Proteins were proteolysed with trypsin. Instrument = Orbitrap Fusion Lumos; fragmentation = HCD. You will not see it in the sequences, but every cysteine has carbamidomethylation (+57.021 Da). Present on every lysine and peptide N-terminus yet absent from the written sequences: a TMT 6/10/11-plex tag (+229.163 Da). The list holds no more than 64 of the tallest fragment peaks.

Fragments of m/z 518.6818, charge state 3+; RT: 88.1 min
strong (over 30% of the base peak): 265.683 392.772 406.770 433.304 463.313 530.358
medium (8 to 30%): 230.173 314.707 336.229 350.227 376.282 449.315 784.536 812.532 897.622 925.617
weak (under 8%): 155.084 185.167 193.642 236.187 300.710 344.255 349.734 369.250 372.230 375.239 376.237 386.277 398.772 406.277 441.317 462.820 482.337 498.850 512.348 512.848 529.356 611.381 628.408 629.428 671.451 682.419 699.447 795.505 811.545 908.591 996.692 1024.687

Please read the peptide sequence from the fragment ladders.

The precursor ion at m/z 518.6818 carries charge 3+, so its neutral mass is 1553.024 Da.

Starting from water plus a proton (19.018), the y series reads from the C-terminus:
y1 376.282: +357.264 = K(+229.16)
y2 433.304: +57.022 = G
y3 530.358: +97.054 = P
y4 629.428: +99.070 = V
Mass difference, last y ion to MH+: 924.60 = a gap (residues unknown)

Series: b; read from: N-terminus; start: a proton (1.007):
b1 386.277: +385.270 = R with the terminal +229.16
b3 628.408: +242.131 = a gap (could be E + L/I, in either order)
b4 699.447: +71.039 = A
b5 812.532: +113.085 = L/I
b6 925.617: +113.085 = L/I
b7 1024.687: +99.070 = V
Going from the last b ion to the whole peptide (MH+ minus water): 511.33 = a gap (residues unknown)

These steps get as far as R<gap 242.131>ALLVPGK, leaving the gaps open. Leu and Ile weigh the same, so both are written L.

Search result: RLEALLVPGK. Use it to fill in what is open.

242.131: LE, 242.127 by calculation
The peptide's calculated mass is 1553.007 Da.

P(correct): 0.99
Peak annotations:
376.282,y1
433.304,y2
530.358,y3
265.683,y3²⁺
629.428,y4
386.277,b1
193.642,b1²⁺
628.408,b3
314.707,b3²⁺
699.447,b4
350.227,b4²⁺
812.532,b5
406.770,b5²⁺
925.617,b6
463.313,b6²⁺
1024.687,b7
512.848,b7²⁺
512.348,y3-H2O
482.337,b2-NH3
611.381,b3-NH3
682.419,b4-NH3
795.505,b5-NH3
908.591,b6-NH3
671.451,a4
784.536,a5
897.622,a6
996.692,a7
155.084,int(PG)
230.173,whole tag